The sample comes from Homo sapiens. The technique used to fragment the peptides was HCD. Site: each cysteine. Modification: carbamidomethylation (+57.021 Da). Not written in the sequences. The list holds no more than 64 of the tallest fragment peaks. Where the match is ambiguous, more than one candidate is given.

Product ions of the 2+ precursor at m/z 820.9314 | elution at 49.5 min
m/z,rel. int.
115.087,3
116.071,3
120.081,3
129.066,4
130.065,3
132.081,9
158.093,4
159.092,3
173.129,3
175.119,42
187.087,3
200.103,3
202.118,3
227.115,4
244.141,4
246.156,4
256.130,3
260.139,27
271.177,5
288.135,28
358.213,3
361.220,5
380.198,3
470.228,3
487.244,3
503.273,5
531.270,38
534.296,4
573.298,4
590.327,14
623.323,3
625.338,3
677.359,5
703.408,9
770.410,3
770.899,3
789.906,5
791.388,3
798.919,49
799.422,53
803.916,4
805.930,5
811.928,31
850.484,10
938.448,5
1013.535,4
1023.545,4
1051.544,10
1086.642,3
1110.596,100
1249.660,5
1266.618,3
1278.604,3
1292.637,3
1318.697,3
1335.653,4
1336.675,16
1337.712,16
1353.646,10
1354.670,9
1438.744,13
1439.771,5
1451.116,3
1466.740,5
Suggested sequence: TWSRPYFLGTGSIR
Confidence in the match: 0.99
Competing matches: none close
Theoretical neutral mass: 1639.8471 Da
Mass error: +0.7 ppm
Explained intensity: 65%
Bonds covered: 10 of 13
Protein match: Microprocessor complex subunit DGCR8 (DGCR8, Q8WYQ5)
Organism: Homo sapiens
Neutral mass: 1639.848 Da
Residues whose order the peaks leave open: S3-R4, G9-G11
Peak annotations:
imm(F): 120.081
y1-NH3: 158.093
imm(W): 159.092
y1: 175.119
SR internal: 244.141
a2: 260.139
y2-NH3: 271.177
b2: 288.135
y3-NH3: 358.213
a4: 503.273
b4: 531.270
y6-NH3: 573.298
y6: 590.327
y11-NH3(2+): 625.338
y12(2+): 677.359
y7: 703.408
y13(2+): 770.410
b6: 791.388
precursor-H2O(2+): 811.928
y8: 850.484
b7: 938.448
y9: 1013.535
a8: 1023.545
b8: 1051.544
y10: 1110.596
y11-NH3: 1249.660
b11: 1266.618
b12-H2O: 1335.653
y12-NH3: 1336.675
b12: 1353.646
a13: 1438.744
b13: 1466.740